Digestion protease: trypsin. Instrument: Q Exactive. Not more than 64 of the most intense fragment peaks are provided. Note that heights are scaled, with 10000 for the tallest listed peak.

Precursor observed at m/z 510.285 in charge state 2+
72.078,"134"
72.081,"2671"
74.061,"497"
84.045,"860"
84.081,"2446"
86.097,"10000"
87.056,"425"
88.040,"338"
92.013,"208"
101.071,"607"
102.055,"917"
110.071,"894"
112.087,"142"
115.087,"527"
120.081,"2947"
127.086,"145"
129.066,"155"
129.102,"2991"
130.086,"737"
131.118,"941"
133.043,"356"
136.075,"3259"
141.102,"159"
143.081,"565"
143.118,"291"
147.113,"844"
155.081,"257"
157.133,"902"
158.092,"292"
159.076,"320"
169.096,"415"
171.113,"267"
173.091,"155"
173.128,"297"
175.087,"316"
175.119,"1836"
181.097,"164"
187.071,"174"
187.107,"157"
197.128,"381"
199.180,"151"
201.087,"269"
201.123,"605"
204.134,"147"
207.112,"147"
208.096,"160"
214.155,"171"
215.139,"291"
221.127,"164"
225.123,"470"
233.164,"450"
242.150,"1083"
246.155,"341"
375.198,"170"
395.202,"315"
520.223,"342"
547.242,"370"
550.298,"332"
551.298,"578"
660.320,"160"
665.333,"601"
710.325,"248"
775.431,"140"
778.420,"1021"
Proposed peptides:
  LQLNGVGYR: 0.98
Matched intensity: 50%
Neutral mass: 1018.555 Da
Peak identities:
mz,ion
72.081,immonium V
84.045,immonium Q-17
86.097,immonium L/I
87.056,immonium N
101.071,immonium Q
112.087,immonium R-17
136.075,immonium Y
158.092,y1-17
175.119,y1
214.155,a2
225.123,b2-17
242.150,b2
395.202,y3
551.298,y5
665.333,y6
778.420,y7